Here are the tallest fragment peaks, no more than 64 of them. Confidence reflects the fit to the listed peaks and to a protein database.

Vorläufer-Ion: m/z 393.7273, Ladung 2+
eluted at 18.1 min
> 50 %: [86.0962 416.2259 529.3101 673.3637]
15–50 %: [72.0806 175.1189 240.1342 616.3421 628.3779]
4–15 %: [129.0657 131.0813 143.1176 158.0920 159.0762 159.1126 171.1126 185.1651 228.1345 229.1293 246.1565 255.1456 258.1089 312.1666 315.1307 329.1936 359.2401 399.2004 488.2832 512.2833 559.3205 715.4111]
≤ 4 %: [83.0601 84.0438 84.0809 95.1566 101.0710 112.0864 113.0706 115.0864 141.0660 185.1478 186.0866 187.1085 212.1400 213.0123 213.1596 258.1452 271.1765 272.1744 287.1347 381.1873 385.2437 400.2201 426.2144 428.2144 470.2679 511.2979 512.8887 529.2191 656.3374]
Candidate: ASVLSGPR (near certain, 99%)
Formula: C33H59N11O11
Monoisotopic mass: 785.4396 Da
Protein match: Nuclear factor NF4 (TGME49_205580, A0A125YNJ5)
Observed mass: 785.440 Da
Annotation: 175.1189 is y1; 272.1744 is y2; 329.1936 is y3; 416.2259 is y4; 529.3101 is y5; 628.3779 is y6; 715.4111 is y7; 159.0762 is b2; 258.1452 is b3; 158.0920 is y1-17; 255.1456 is y2-17; 312.1666 is y3-17; 399.2004 is y4-17; 511.2979 is y5-18; 512.2833 is y5-17; 141.0660 is b2-18; 240.1342 is b3-18; 131.0813 is a2; 159.1126 is internal-SV-28; 185.1651 is internal-VL-28; 187.1085 is internal-SV; 213.1596 is internal-VL; 72.0806 is Imm-V; 86.0962 is Imm-L/I; 112.0864 is Imm-R-17

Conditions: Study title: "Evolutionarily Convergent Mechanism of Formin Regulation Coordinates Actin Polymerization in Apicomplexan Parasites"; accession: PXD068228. Species: Toxoplasma gondii ME49. Protein cleavage by trypsin. The instrument used was Orbitrap Eclipse.